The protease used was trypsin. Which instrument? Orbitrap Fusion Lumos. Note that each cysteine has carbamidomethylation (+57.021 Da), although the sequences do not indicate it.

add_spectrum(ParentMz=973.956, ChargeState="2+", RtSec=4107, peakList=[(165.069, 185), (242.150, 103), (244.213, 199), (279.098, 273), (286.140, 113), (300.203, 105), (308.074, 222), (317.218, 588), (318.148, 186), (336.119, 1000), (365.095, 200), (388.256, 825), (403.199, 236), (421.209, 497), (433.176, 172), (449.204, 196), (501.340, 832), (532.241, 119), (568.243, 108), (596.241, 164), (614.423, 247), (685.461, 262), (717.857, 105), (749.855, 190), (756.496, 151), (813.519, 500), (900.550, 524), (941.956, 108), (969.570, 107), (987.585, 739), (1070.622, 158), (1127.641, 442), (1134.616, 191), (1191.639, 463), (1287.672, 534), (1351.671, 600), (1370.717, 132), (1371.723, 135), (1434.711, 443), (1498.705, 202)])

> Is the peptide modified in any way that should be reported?
Yes, this peptide has oxidation on M5 and oxidation on M8.

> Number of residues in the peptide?
A total of 19 residues.

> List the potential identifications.
YDGIM[Oxidation]CGM[Oxidation]SSGAAILAGLK [0.99]

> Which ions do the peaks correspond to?
int(LAG) at 242.15, b2 at 279.10, int(DGI) at 286.14, int(M[Oxidation]C) at 308.07, y3 at 317.22, int(GIM[Oxidation]) at 318.15, b3 at 336.12, int(M[Oxidation]CG) at 365.10, y4 at 388.26, a4 at 421.21, int(DGIM[Oxidation]) at 433.18, b4 at 449.20, y5 at 501.34, b5-CH4SO at 532.24, a5 at 568.24, b5 at 596.24, y6 at 614.42, y7 at 685.46, y15-CH4SO 2+ at 717.86, y15 2+ at 749.86, y8 at 756.50, y9 at 813.52, y10 at 900.55, precursor-CH4SO 2+ at 941.96, y11-H2O at 969.57, y11 at 987.59, y12-CH4SO at 1070.62, y13-CH4SO at 1127.64, y12 at 1134.62, y13 at 1191.64, y14-CH4SO at 1287.67, y14 at 1351.67, y15-CH4SO at 1434.71, y15 at 1498.71

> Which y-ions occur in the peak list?
y3, y4, y5, y6, y7, y8, y9, y10, y11, y12, y13, y14 and y15.

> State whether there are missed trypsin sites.
No site was missed.